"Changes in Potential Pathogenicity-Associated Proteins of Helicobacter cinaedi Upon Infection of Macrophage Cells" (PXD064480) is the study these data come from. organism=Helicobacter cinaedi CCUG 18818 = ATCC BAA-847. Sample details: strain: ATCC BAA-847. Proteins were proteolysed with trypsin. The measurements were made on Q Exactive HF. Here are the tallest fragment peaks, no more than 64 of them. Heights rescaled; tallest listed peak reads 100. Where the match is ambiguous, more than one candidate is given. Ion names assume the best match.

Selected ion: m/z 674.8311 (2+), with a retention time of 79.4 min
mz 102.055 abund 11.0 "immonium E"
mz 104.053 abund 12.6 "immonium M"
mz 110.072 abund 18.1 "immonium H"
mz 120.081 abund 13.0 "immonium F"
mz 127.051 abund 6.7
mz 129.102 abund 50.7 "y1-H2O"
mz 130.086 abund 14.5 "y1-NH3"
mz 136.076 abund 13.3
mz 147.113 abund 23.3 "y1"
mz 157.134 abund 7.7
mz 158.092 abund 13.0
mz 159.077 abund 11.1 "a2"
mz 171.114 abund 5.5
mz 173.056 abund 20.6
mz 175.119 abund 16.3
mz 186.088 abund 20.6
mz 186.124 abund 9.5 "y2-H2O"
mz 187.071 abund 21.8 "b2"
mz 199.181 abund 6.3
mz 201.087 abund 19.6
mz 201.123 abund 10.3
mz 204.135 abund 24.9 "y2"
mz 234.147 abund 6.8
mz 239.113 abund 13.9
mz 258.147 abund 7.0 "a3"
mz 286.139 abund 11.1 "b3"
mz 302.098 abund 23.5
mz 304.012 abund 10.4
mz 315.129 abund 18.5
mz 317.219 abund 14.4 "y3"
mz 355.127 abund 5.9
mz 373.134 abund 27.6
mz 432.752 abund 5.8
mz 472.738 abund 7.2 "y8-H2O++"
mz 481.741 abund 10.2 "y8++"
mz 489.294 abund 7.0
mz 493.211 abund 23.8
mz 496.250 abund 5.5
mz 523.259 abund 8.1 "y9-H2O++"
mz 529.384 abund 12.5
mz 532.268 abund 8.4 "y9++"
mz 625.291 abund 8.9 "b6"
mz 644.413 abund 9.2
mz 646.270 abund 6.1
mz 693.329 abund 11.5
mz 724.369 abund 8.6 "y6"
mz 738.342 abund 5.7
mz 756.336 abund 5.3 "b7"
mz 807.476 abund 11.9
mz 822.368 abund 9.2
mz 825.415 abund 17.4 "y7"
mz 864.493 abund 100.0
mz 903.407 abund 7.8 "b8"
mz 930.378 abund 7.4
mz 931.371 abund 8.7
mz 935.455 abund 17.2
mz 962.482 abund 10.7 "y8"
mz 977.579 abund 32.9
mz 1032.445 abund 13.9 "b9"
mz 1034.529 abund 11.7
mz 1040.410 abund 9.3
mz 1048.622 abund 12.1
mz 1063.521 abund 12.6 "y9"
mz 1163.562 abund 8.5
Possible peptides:
- DAVTHTMFELGK | very high
Molecular formula: C59H93N15O19S; Precursor error: -1.2 ppm; Share of listed intensity explained: 39%; Backbone bonds with an ion: 10 of 11; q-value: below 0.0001; Order not fixed by the main ion series: D1-A2